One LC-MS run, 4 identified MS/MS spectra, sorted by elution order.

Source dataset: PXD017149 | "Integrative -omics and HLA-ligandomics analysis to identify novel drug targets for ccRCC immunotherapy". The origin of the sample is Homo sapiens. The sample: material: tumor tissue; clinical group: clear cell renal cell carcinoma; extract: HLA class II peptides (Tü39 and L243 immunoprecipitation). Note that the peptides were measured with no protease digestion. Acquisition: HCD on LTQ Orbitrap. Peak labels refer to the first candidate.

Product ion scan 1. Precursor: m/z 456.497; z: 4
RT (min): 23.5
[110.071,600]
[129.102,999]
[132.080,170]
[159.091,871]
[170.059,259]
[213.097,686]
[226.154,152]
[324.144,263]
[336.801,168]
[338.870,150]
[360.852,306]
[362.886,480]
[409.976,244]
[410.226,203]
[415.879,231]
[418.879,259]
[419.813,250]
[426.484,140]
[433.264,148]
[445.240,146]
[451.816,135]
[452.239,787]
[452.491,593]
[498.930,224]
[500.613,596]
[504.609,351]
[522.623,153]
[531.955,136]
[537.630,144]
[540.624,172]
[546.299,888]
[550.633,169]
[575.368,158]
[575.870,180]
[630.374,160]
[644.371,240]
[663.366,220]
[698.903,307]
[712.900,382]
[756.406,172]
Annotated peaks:
110.071	H immonium
159.091	W immonium
213.097	y2
324.144	b2
409.976	y15(4+)
410.226	y15(4+) M+1
452.239	b3
500.613	y14(3+)
504.609	b13(3+)
537.630	b14(3+)
546.299	y15(3+)
756.406	b13(2+)
Call: WHKRGGSLPARHQVHG - high
Calculated monoisotopic mass: 1821.9612 Da
Protein: Basement membrane-specific heparan sulfate proteoglycan core protein (HSPG2, P98160)
Position in protein: 2470-2485

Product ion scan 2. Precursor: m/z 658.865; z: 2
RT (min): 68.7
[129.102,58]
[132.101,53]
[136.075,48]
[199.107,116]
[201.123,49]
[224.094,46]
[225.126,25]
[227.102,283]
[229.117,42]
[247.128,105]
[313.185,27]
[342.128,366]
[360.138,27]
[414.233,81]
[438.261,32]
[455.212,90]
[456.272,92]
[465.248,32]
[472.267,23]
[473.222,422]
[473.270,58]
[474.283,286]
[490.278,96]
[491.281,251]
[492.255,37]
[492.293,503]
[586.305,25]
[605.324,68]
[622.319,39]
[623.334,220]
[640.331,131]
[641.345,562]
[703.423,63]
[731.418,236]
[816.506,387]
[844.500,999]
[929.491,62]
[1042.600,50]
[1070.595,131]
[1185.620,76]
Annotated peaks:
132.101	y1
136.075	Y immonium
229.117	y2-H2O
247.128	y2
342.128	int PED
455.212	y4-H2O
473.222	y4
490.278	int ARVY
586.305	y5
703.423	a7
731.418	b7
816.506	a8
844.500	b8
1042.600	a10
1070.595	b10
1185.620	b11
Call: IGARVYALPEDL - high
Calculated monoisotopic mass: 1315.7136 Da

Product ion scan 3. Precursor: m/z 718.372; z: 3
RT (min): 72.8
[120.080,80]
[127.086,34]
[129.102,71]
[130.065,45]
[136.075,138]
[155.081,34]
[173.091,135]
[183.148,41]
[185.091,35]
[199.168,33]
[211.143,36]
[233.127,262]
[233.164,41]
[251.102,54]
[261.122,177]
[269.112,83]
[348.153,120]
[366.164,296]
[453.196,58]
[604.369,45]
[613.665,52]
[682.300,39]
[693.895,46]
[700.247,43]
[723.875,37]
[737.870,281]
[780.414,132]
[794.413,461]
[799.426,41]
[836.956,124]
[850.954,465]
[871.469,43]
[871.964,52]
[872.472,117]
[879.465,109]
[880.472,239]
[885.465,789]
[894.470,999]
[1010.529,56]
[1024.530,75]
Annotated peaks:
136.075	Y immonium
155.081	b2-H2O
173.091	b2
185.091	int SP
233.127	int PY-CO
251.102	y2-H2O
261.122	int PY
269.112	y2
348.153	y3-H2O
366.164	y3
453.196	y4
737.870	b14(2+)
794.413	b15(2+)
850.954	b16(2+)
885.465	b17-H2O(2+)
894.470	b17(2+)
1024.530	b19(2+)
Call: TANDSGPRRYTIAALLSPYS - high
Calculated monoisotopic mass: 2152.0913 Da
Protein: Transthyretin (TTR, P02766)
Position in protein: 116-135

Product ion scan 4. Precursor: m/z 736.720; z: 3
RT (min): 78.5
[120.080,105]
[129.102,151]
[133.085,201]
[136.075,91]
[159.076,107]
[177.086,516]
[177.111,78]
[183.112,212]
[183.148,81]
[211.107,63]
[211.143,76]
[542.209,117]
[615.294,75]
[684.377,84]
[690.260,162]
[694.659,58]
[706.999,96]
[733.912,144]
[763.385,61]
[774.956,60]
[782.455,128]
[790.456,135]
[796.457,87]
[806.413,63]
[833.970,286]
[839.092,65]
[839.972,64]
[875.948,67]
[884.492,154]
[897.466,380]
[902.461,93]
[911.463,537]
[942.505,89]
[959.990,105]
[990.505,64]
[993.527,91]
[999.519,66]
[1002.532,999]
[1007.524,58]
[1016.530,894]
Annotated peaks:
159.076	y2-H2O
177.086	y2
183.112	a2
183.148	int PI-CO
211.107	b2
211.143	int PI
542.209	b5
684.377	y12(2+)
733.912	y13(2+)
763.385	b13(2+)
790.456	y14(2+)
833.970	y15(2+)
875.948	b15(2+)
884.492	y16(2+)
902.461	b16-H2O(2+)
911.463	b16(2+)
959.990	b17(2+)
990.505	y18-H2O(2+)
999.519	y18(2+)
1007.524	b18-H2O(2+)
1016.530	b18(2+)
Call: [-17.0265]-QVDDTSIVVRWSRPQAPITG - very high
Calculated monoisotopic mass: 2207.1335 Da
Protein: Fibronectin (FN1, P02751)
Position in protein: 821-840